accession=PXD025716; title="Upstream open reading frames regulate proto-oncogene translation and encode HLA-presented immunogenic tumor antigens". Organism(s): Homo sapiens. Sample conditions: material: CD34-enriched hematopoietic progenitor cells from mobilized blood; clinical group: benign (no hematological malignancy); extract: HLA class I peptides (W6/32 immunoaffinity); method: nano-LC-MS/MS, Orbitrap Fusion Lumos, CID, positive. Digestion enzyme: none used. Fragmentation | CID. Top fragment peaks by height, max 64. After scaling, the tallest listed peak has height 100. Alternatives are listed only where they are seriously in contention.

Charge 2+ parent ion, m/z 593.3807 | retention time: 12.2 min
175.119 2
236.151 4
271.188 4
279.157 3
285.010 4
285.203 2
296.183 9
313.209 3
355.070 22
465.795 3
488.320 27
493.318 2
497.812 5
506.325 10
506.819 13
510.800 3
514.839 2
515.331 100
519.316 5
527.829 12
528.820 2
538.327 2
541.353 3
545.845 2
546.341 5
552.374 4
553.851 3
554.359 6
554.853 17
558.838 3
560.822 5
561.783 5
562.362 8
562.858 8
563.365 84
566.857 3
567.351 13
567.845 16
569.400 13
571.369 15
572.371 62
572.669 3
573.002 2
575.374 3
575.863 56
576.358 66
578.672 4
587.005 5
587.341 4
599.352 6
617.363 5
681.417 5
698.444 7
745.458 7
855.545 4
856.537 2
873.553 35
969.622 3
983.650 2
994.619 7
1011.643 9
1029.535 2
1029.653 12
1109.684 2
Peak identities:
  175.119 y1
  488.320 y4
  617.363 y5
  745.458 y6
  873.553 y7
  1029.653 y8
  515.331 y8²⁺
  313.209 b2
  569.400 b4
  285.203 b4²⁺
  698.444 b5
  1011.643 b8
  506.325 b8²⁺
  236.151 y4-NH3²⁺
  599.352 y5-H2O
  855.545 y7-H2O
  506.819 y8-NH3²⁺
  296.183 b2-NH3
  552.374 b4-NH3
  681.417 b5-NH3
  994.619 b8-NH3
  497.812 b8-NH3²⁺
  983.650 a8
Best match: RRKKEITVR (almost certain, 99%)
Mods: none | Chemical formula: C50H96N20O13 | Calculated monoisotopic mass: 1184.7466 Da | Precursor mass error: +0.2 ppm | Intensity explained: 38% | Cleavages seen: 6 of 8 | Protein's organism: Homo sapiens | Neutral mass: 1184.747 Da